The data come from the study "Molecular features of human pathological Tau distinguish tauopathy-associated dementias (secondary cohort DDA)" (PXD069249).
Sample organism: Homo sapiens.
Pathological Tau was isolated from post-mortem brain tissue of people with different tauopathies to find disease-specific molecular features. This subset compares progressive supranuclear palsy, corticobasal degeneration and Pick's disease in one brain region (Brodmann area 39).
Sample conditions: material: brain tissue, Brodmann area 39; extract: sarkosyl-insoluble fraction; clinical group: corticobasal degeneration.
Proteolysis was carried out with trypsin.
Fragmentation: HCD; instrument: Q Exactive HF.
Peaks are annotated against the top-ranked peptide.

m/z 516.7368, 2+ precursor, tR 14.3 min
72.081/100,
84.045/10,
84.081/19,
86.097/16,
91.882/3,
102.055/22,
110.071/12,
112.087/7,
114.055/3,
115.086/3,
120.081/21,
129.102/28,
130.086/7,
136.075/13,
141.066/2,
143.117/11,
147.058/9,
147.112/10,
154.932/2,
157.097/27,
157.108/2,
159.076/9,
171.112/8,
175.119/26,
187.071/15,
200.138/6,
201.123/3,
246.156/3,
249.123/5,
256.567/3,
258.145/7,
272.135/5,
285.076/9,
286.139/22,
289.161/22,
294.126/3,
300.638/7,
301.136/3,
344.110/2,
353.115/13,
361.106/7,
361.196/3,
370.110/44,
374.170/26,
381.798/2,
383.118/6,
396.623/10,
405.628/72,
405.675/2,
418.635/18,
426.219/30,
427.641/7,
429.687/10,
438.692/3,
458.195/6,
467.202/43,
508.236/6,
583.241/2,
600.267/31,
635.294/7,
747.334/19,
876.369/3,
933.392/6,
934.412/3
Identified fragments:
m/z 175.119: y1 +R
m/z 289.161: y2 +N
m/z 426.219: y3 +H
m/z 600.267: y4 +C(pam)
m/z 300.638: y4++
m/z 747.334: y5 +F
m/z 374.170: y5++
m/z 876.369: y6 +E
m/z 438.692: y6++
m/z 933.392: y7 +G
m/z 467.202: y7++
m/z 157.097: b2 +VG
m/z 286.139: b3 +E
m/z 157.108: y1-H2O
m/z 272.135: y2-NH3
m/z 583.241: y4-NH3
m/z 458.195: y7-H2O++
m/z 129.102: a2
m/z 258.145: a3
m/z 159.076: internal GE-CO
m/z 187.071: internal GE
m/z 72.081: immonium V
m/z 84.045: immonium E-H2O
m/z 102.055: immonium E
m/z 110.071: immonium H
m/z 112.087: immonium R-NH3
m/z 120.081: immonium F
Potential peptides:
1. VGEFC(pam)HNR | 99%
Chemical formula: C43H65N15O13S
Precursor mass error: -1.6 ppm
Matched intensity: 59%
Backbone bonds with an ion: 7 of 7
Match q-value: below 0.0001
Measured neutral mass: 1031.459 Da